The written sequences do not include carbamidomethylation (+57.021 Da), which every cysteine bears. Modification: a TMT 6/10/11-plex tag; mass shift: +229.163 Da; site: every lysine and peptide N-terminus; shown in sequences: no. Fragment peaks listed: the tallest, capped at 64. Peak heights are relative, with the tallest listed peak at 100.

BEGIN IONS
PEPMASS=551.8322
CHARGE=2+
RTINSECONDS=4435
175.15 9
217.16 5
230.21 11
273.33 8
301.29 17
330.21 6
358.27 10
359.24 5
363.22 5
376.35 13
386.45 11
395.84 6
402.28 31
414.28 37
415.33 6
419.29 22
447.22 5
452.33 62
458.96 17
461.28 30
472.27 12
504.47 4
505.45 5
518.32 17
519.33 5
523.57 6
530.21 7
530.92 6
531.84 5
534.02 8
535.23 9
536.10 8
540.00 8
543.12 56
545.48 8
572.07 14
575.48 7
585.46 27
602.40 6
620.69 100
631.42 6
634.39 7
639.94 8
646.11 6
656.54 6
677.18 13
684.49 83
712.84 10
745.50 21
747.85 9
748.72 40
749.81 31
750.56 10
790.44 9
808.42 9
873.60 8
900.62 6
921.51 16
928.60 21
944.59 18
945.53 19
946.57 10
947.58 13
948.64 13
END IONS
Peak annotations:
mz,ion
175.15,y1
419.29,y3
518.32,y4
631.42,y5
745.50,y6
358.27,b1
472.27,b2
585.46,b3
684.49,b4
928.60,b6
402.28,y3-NH3
330.21,a1
656.54,a4
900.62,a6
543.12,precursor-H2O 2+
519.33,y4 iso1
Peptide: QNLVPFR
ID confidence: high
Molecular formula: C48[13C]4H84N13[15N]O12
Error: +0.1 ppm
Matched intensity: 33%
Bonds covered: 5 of 6
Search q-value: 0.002
Source protein: Kinesin-like protein KIF20A (KIF20A, O95235)
Location: 454-460
Neutral mass: 1101.650 Da

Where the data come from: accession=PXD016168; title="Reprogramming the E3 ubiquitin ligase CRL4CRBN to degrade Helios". The sample comes from Homo sapiens. Sample details: run type: fraction series; strain: Jurkat; material: cells; health: T-cell acute lymphoblastic leukemia cell line; time: 4 hours; tmt channels: vehicle (DMSO) x3, ALV1 1 µM, ALV2 1 µM; fraction: 24. The enzyme used for digestion was trypsin. The mass spectrometer used was Orbitrap Fusion Lumos, with CID as the fragmentation method. Fragment tolerance: 0.5 m/z.